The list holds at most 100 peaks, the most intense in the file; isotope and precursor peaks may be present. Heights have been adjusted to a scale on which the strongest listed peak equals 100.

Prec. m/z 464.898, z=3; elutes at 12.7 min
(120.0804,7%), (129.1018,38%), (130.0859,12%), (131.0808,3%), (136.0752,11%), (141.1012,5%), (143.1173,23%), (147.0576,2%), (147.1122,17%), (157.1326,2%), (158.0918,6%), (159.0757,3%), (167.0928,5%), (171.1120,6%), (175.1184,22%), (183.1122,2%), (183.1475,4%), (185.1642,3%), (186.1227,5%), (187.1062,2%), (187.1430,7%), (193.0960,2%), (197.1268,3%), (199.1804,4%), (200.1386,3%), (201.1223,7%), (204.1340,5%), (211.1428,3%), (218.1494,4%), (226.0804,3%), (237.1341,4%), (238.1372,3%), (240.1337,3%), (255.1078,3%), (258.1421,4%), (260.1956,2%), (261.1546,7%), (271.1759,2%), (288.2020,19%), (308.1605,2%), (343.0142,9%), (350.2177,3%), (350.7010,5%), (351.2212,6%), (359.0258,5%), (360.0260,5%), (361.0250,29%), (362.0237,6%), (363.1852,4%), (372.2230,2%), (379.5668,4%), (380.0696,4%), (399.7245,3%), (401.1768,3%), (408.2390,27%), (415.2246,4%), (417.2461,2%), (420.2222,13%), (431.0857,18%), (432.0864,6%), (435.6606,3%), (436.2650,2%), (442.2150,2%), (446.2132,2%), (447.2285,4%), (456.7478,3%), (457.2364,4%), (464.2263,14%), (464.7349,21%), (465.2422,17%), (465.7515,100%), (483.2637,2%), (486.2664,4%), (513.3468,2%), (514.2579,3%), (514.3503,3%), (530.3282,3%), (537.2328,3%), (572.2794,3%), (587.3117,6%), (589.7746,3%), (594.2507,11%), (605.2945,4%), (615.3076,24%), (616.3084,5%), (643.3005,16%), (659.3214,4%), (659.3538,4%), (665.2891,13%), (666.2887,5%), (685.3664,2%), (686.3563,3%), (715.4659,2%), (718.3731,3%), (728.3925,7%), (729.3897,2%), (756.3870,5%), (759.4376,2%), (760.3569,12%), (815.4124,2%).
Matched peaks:
147.1122,y_1 +K
363.1852,y_3 +SE
537.2328,y_4 +C(+71.04)
594.2507,y_5 +G
665.2891,y_6 +A
589.7746,y_10^2+
186.1227,b_3^2+ +TIR
486.2664,b_4 +D
615.3076,b_5 +E
308.1605,b_5^2+
728.3925,b_6 +I
129.1018,y_1-18
130.0859,y_1-17
258.1421,y_2-18
760.3569,y_7-18
197.1268,b_2-18
187.1430,a_2
587.3117,a_5
401.1768,int. RDE
514.2579,int. IRDE
616.3084,b_5 M+1
666.2887,y_6 M+1
729.3897,b_6 M+1
Peptide: TIRDEIAGC(+71.04)SEK
ID confidence: 0.90
Also possible: none in contention
Modified residues: propionamide on C9
Monoisotopic mass: 1391.6715 Da
Bonds covered: 9 of 11
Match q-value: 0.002
Measured neutral mass: 1391.672 Da
Residues the ladder does not order: T1-I2, S10-E11

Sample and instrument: This one is from Arabidopsis thaliana. Proteolytic enzyme: trypsin. MS/MS on LTQ, fragmentation by HCD.